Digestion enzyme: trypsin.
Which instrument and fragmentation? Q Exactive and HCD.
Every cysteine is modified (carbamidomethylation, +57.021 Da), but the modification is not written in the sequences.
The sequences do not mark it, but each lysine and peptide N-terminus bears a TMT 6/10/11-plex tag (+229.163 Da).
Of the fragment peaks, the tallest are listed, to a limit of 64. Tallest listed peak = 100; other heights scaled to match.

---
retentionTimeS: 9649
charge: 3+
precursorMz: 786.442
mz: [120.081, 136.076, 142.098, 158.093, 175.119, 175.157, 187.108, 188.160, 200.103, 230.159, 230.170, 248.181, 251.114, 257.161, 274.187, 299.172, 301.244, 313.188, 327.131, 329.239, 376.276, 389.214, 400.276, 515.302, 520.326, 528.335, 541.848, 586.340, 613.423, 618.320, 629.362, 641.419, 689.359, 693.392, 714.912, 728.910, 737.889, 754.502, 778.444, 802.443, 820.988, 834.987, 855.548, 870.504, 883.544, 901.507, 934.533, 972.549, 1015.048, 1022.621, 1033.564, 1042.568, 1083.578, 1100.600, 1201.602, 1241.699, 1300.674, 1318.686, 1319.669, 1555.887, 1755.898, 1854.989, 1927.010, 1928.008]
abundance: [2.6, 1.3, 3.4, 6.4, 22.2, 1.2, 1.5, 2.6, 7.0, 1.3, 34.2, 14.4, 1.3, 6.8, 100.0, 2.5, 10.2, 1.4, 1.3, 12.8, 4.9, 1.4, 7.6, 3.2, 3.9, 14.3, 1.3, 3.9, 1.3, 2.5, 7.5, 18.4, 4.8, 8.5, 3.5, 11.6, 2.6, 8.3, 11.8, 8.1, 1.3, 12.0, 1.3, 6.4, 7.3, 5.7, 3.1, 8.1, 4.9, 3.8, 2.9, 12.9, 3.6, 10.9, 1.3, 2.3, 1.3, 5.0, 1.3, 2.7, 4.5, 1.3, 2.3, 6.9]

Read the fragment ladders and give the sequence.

The precursor, m/z 786.442 with charge state 3+, has neutral mass 2356.304 Da.

The y series goes from the C-terminus, and its starting value is water plus a proton (19.018):
y1 175.119: +156.101 = R
y2 274.187: +99.068 = V
y3 389.214: +115.027 = D
y5 618.320: +229.106 = possibly Q + T (order not shown)
y6 689.359: +71.039 = A
y7 802.443: +113.084 = L/I
y8 901.507: +99.064 = V
y9 972.549: +71.042 = A
y10 1100.600: +128.051 = Q
y 1318.686: +218.086 = possibly A + F, or A + M(+15.99), or M + S (order not shown)
The whole peptide (MH+) lies 1038.63 above the last y ion, matching an unassigned stretch

For the b series, read from the N-terminus and start from a proton (1.007):
b1 329.239: +328.232 = V with the terminal +229.16
b2 400.276: +71.037 = A
b3 528.335: +128.059 = Q
b4 641.419: +113.084 = L/I
b5 754.502: +113.083 = L/I
b6 883.544: +129.042 = E
b 1555.887: +672.343 = an unassigned stretch

b 883.544 plus y 1318.686 differs from the neutral mass plus two protons by 156.09 = R

Putting the steps together: VAQLLER[218.086]QAVLA[229.106]DVR. This is not a full sequence. Read L as L or I.

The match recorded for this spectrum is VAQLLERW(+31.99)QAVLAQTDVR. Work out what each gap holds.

Gap 218.086 -> W(+31.99) (218.069)
Gap 229.106 -> QT (229.106)
Calculated mass 2356.307 Da; observed 2356.304 Da.

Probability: 0.90
Peak identities: 175.119 y1 | 274.187 y2 | 389.214 y3 | 618.320 y5 | 689.359 y6 | 802.443 y7 | 901.507 y8 | 972.549 y9 | 1100.600 y10 | 1318.686 y11 | 737.889 y12 2+ | 1015.048 y17 2+ | 329.239 b1 | 400.276 b2 | 528.335 b3 | 641.419 b4 | 754.502 b5 | 883.544 b6 | 520.326 b7 2+ | 629.362 b8 2+ | 693.392 b9 2+ | 728.910 b10 2+ | 1555.887 b11 | 778.444 b11 2+ | 834.987 b12 2+ | 870.504 b13 2+ | 934.533 b14 2+ | 1042.568 b16 2+ | 158.093 y1-NH3 | 257.161 y2-NH3 | 1083.578 y10-NH3 | 1300.674 y11-H2O | 1022.621 b7-NH3 | 1033.564 b16-H2O 2+ | 301.244 a1 | 613.423 a4 | 855.548 a6 | 200.103 int. AQ | 299.172 int. QAV | 313.188 int. AQL | 230.170 whole tag